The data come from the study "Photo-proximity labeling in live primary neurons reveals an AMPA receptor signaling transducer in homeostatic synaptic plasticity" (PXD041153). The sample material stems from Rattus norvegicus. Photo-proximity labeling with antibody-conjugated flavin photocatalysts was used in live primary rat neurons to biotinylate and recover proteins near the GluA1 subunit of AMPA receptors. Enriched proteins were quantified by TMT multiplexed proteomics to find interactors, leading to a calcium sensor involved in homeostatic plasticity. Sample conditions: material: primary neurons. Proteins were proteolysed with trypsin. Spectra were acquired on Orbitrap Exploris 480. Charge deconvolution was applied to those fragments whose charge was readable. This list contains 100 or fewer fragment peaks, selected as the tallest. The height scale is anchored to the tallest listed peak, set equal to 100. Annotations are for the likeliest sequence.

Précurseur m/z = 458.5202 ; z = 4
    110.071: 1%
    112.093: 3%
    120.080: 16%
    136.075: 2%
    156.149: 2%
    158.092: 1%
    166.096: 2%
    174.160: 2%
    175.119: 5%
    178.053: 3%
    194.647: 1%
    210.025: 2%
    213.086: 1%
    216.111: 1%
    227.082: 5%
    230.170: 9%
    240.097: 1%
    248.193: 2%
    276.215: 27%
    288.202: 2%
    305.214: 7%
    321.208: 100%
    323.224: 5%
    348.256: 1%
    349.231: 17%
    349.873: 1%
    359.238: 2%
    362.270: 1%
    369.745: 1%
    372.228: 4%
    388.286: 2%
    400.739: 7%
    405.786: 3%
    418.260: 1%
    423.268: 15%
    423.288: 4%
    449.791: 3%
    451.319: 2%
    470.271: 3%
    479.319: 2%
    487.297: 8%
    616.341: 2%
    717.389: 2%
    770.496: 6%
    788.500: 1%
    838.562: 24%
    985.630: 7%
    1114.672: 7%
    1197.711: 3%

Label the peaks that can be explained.
120.08 immonium F, 158.09 y1-NH3, 175.12 y1, 288.20 y2, 305.21 whole tag, 359.24 y3, 470.27 y4-NH3, 487.30 y4, 616.34 y5, 717.39 y6, 838.56 b2, 985.63 b3, 1114.67 b4, 1197.71 b5-H2O

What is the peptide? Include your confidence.
[+304.2071]-TK[+304.2071]FETEQALR, 99%

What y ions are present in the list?
y1, y2, y3, y4, y5 and y6.

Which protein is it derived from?
Keratin, type I cytoskeletal 17 (Krt17, Q6IFU8), residues 171 to 180; number of other genes with the same peptide: 3.

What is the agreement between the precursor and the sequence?
+1.1 ppm, based on a calculated m/z of 458.5197.

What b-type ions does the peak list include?
b2, b3 and b4.